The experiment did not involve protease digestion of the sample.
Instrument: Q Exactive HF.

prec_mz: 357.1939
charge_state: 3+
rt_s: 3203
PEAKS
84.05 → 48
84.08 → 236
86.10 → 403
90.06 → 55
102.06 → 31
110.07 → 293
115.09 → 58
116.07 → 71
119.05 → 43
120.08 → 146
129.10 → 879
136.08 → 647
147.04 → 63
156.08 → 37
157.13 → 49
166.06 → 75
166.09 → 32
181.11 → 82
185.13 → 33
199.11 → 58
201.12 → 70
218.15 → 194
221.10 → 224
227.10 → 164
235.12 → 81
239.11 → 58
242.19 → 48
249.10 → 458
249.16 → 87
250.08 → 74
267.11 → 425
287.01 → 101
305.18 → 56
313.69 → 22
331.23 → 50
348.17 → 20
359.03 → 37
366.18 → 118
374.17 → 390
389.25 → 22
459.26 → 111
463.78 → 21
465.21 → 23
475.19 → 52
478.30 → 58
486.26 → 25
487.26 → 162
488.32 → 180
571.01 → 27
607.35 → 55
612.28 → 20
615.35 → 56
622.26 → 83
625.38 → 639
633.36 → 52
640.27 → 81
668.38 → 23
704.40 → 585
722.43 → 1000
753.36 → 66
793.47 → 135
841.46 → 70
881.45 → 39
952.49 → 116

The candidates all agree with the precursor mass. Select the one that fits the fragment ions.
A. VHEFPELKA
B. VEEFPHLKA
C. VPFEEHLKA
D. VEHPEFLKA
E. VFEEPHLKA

D.

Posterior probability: 0.99
Assigned peaks:
| m/z | ion |
|---|---|
| 84.05 | imm E-H2O |
| 84.08 | imm K-NH3 |
| 86.10 | imm L/I |
| 90.06 | y1 |
| 102.06 | imm E |
| 110.07 | imm H |
| 120.08 | imm F |
| 201.12 | a2 |
| 218.15 | y2 |
| 331.23 | y3 |
| 348.17 | b3-H2O |
| 366.18 | b3 |
| 374.17 | internal-PEF |
| 389.25 | internal-FLK |
| 478.30 | y4 |
| 487.26 | internal-PEFL |
| 607.35 | y5 |
| 615.35 | internal-PEFLK |
| 704.40 | y6 |
| 841.46 | y7 |
| 952.49 | y8-H2O |